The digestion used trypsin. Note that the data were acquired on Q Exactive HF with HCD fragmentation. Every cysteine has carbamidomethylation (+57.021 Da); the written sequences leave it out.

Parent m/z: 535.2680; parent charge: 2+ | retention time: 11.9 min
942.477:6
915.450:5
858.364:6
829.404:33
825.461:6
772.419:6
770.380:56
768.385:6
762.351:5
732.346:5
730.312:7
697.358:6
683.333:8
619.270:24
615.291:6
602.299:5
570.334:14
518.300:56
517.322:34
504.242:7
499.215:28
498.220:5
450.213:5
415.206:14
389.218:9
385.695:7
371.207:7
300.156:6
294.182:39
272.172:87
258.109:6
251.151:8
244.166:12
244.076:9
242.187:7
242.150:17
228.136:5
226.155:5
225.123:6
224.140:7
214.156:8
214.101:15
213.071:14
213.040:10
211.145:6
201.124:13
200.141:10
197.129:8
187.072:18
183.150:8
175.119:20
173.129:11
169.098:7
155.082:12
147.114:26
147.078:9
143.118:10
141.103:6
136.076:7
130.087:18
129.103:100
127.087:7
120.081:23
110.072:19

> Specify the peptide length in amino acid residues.
Its length is 10 residues.

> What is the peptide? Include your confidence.
DAIPASQDPR - 0.99

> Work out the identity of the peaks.
y2 (272.172); y7 (770.380); int. PASQD (499.215); y1 (175.119); b2 (187.072); b7 (683.333); y7++ (385.695); b3 (300.156)